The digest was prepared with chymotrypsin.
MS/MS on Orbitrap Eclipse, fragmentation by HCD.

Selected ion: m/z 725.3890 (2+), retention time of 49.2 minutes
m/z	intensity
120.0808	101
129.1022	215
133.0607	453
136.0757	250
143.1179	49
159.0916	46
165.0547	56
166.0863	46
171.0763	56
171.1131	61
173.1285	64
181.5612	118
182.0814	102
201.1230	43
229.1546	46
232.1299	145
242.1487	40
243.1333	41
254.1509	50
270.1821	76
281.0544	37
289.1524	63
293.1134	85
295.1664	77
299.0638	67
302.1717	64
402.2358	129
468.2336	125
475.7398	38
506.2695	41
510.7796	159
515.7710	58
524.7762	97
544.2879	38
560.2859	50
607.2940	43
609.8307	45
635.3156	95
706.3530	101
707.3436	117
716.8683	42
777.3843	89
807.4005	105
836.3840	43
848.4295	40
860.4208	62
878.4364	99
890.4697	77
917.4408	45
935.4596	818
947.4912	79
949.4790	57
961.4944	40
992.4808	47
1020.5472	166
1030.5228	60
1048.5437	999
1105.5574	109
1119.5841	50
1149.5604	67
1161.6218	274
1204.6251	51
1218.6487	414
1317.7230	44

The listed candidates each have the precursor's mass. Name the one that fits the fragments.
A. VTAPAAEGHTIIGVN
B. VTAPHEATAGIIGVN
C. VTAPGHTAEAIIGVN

B
Matched fragment ions of the b and y series: 13 for A, 18 for B and 13 for C.

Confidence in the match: 0.99
Annotated peaks: 133.06 -> y1+ | 232.13 -> y2+ | 289.15 -> y3+ | 402.24 -> y4+ | 201.12 -> b2+ | 506.27 -> b5+ | 635.32 -> b6+ | 706.35 -> b7+ | 807.40 -> b8+ | 878.44 -> b9+ | 935.46 -> b10+ | 468.23 -> b10++ | 1048.54 -> b11+ | 524.78 -> b11++ | 1161.62 -> b12+ | 1218.65 -> b13+ | 609.83 -> b13++ | 1317.72 -> b14+ | 254.15 -> b3-H2O+ | 860.42 -> b9-H2O+ | 917.44 -> b10-H2O+ | 1030.52 -> b11-H2O+ | 515.77 -> b11-H2O++ | 173.13 -> a2+ | 1020.55 -> a11+ | 143.12 -> internal-GI-CO | 171.11 -> internal-GI | 242.15 -> internal-AGI | 270.18 -> internal-IGV